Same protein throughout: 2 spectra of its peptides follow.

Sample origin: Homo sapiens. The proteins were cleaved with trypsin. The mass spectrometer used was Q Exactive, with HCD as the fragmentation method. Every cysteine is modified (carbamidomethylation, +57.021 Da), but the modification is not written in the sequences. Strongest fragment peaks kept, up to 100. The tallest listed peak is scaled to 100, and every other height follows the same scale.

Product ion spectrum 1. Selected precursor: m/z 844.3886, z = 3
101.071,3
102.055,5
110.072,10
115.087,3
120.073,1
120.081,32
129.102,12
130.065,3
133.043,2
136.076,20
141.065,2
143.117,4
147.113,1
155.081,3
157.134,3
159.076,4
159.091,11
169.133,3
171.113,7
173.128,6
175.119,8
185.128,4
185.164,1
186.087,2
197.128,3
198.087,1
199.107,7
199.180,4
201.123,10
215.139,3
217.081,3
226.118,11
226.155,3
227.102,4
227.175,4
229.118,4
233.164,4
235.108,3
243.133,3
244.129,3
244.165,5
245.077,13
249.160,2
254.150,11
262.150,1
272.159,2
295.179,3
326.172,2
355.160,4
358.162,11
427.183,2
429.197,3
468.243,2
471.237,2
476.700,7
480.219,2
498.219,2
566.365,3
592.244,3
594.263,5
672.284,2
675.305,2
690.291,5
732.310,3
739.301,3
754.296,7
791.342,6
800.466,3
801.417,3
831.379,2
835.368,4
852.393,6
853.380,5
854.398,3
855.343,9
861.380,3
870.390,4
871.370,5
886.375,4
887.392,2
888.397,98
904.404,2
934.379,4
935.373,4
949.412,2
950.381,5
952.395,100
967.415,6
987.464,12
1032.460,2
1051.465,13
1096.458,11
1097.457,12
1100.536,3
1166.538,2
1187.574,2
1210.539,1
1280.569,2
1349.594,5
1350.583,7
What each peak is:
- 175.119: y1 +R
- 262.150: y2 +S
- 480.219: y4 +AM[Oxidation]
- 594.263: y5 +N
- 754.296: y6 +C
- 855.343: y7 +T
- 952.395: y8 +P
- 476.700: y8^2
- 1051.465: y9 +V
- 244.129: b2 +DK
- 592.244: b5 +M[Oxidation]NS
- 739.301: b6 +F
- 852.393: b7 +I
- 967.415: b8 +D
- 1096.458: b9 +E
- 1280.569: b11 +LA
- 791.342: y7-CH4SO
- 888.397: y8-CH4SO
- 934.379: y8-H2O
- 935.373: y8-NH3
- 987.464: y9-CH4SO
- 1187.574: y11-CH4SO
- 831.379: y15-H2O^2
- 226.118: b2-H2O
- 227.102: b2-NH3
- 835.368: b7-NH3
- 949.412: b8-H2O
- 950.381: b8-NH3
- 1032.460: b9-CH4SO
- 1349.594: b12-H2O
- 1350.583: b12-NH3
- 675.305: b12-H2O^2
- 254.150: internal LAS-H2O
- 272.159: internal LAS
- 358.162: internal IDE
- 429.197: internal DELA
- 102.055: imm. E
- 120.081: imm. F
- 133.043: imm. C(cam)
- 1097.457: b9 M+1
Top hit: DKM[Oxidation]NSFIDELASLVPTCNAM[Oxidation]SR
Probability: 99%

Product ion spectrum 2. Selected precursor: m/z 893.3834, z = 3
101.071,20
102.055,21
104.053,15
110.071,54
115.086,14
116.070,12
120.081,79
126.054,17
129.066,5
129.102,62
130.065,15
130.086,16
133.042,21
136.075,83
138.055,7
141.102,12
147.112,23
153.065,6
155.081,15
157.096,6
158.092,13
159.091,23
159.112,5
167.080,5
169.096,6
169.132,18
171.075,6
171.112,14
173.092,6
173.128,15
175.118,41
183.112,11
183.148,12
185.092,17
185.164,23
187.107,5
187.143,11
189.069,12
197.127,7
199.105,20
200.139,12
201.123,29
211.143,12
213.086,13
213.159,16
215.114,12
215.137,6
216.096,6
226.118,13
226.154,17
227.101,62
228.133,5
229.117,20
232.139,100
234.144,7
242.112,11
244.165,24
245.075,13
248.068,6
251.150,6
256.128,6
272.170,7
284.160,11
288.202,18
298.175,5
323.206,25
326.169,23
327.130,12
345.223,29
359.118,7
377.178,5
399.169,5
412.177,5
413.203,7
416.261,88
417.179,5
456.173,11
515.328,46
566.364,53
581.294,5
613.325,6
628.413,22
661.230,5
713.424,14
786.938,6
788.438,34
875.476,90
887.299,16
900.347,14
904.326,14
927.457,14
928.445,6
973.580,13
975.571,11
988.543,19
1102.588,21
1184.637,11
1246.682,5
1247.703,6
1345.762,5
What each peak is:
- 175.118: y1 +R
- 232.139: y2 +G
- 345.223: y3 +I
- 416.261: y4 +A
- 515.328: y5 +V
- 628.413: y6 +L
- 788.438: y7 +C
- 875.476: y8 +S
- 1102.588: y10 +NL
- 189.069: b2 +MG
- 417.179: b4 +LD
- 904.326: b8
- 158.092: y1-NH3
- 215.114: y2-NH3
- 399.169: b4-H2O
- 887.299: b8-NH3
- 327.130: internal PDN
- 359.118: internal EDN
- 456.173: internal DNEP
- 102.055: imm. E
- 104.053: imm. M
- 133.042: imm. C(cam)
Top hit: MGLDEDNEPDNEGCNLSCLVAIGR
Probability: 99%

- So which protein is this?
  Basic helix-loop-helix ARNT-like protein 1 (BMAL1, O00327).

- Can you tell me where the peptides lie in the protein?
  DKMNSFIDELASLVPTCNAMSR (86-107), MGLDEDNEPDNEGCNLSCLVAIGR (296-319).

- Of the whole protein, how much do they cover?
  7% of the sequence (46 out of 626 residues).